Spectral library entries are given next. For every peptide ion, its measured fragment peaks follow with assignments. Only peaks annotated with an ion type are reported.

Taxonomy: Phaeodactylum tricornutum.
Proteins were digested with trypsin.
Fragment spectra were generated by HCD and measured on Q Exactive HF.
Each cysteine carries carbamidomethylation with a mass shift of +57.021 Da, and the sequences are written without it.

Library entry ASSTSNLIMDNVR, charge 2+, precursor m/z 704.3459
131.081; 0.08 "a2"
141.066; 0.16 "b2-H2O"
159.077; 0.19 "b2"
175.119; 0.64 "y1"
202.082; 0.07 "SN internal"
228.099; 0.09 "b3-H2O"
228.135; 0.06 "NL internal"
274.185; 0.06 "y2"
315.167; 0.07 "SNL internal"
329.147; 0.06 "b4-H2O"
388.231; 0.58 "y3"
503.260; 0.27 "y4"
634.298; 0.91 "y5"
747.384; 1.00 "y6"
860.472; 0.31 "y7"
974.509; 0.32 "y8"
1061.542; 0.43 "y9"
1162.597; 0.06 "y10"
1249.621; 0.06 "y11"
Confidence in the match: 99%

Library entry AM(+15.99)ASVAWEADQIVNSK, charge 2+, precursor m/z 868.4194
102.055; 0.10 "immonium E"
129.102; 0.36 "y1-H2O"
130.086; 0.09 "y1-NH3"
147.112; 0.24 "y1"
155.081; 0.23 "b2-CH4SO"
159.092; 0.07 "immonium W"
219.079; 1.00 "b2"
226.118; 0.22 "b3-CH4SO"
234.145; 0.24 "y2"
290.116; 0.39 "b3"
331.161; 0.09 "y3-NH3"
348.189; 0.34 "y3"
359.138; 0.38 "b4-H2O"
377.145; 0.09 "b4"
387.167; 0.31 "AWE internal"
447.257; 0.39 "y4"
458.205; 0.21 "b5-H2O"
529.245; 0.09 "b6-H2O"
560.343; 0.11 "y5"
688.407; 0.15 "y6"
803.420; 0.07 "y7"
874.455; 0.23 "y8"
1003.495; 0.19 "y9"
1189.578; 0.20 "y10"
1260.618; 0.34 "y11"
Confidence in the match: 99%

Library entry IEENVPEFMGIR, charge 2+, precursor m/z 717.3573
102.055; 0.11 "immonium E"
120.081; 0.58 "immonium F"
171.112; 0.06 "GI internal"
175.119; 0.35 "y1"
197.128; 0.06 "VP internal"
215.139; 0.24 "a2"
216.099; 0.05 "EN-CO internal"
226.082; 0.05 "EN-H2O internal"
227.102; 0.11 "PE internal"
241.080; 0.12 "EE-H2O internal"
243.134; 0.26 "b2"
244.092; 0.16 "EN internal"
259.091; 0.14 "EE internal"
343.160; 0.04 "ENV internal"
345.221; 0.05 "y3"
372.177; 0.05 "b3"
374.172; 0.05 "PEF internal"
440.216; 0.04 "ENVP internal"
486.219; 0.05 "b4"
623.331; 0.16 "y5"
832.407; 0.04 "y7-NH3"
849.429; 1.00 "y7"
948.489; 0.04 "y8"
1062.527; 0.14 "y9"
1191.574; 0.12 "y10"
Confidence in the match: 99%